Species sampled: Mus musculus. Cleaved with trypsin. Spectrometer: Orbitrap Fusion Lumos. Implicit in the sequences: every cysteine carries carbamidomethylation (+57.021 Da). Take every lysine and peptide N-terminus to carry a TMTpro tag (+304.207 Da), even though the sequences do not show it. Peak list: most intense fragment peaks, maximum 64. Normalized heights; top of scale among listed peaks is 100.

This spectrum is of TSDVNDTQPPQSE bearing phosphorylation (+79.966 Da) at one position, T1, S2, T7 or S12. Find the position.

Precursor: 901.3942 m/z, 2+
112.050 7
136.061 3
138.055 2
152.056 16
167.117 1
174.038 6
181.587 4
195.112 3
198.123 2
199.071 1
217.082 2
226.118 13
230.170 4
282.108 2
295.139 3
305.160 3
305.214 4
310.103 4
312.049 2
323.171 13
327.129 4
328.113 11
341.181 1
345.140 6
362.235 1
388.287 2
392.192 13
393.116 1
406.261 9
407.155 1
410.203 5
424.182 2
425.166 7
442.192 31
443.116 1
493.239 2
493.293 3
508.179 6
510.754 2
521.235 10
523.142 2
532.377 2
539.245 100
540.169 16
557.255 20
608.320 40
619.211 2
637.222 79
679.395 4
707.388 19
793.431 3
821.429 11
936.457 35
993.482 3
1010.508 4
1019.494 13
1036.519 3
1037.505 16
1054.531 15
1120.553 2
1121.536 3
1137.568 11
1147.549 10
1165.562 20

Agreement with y4 at 540.169, y5 at 637.222 and b8 at 1165.562 is found for S12 but not for T7. Modification at S12 explains b3 at 608.320, y5 at 637.222 and b6 at 936.457; modification at S2 does not. Fits S12, not T1: b3 at 608.320, y5 at 637.222 and b6 at 936.457. Assigned site S12: TSDVNDTQPPQS(+79.97)E.

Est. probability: 0.99
Peak annotations:
* 539.245 = y5-H3PO4
* 637.222 = y5
* 608.320 = b3
* 936.457 = b6
* 442.192 = y4-H3PO4
* 1165.562 = b8
* 707.388 = b4
* 540.169 = y4
* 1037.505 = b7
* 323.171 = int. QPP
* 1019.494 = b7-H2O
* 226.118 = int. QP
* 821.429 = b5
* 1137.568 = a8
* 1147.549 = b8-H2O
* 406.261 = b1
* 345.140 = y3-H3PO4
* 679.395 = a4
* 305.214 = whole tag
* 195.112 = int. PP
* 493.293 = b2
* 793.431 = a5
* 217.082 = y2-H3PO4
* 619.211 = y5-H2O
* 198.123 = int. QP-CO
* 523.142 = y4-NH3
* 393.116 = int. PQS(+79.97)
* 167.117 = int. PP-CO
* 443.116 = y3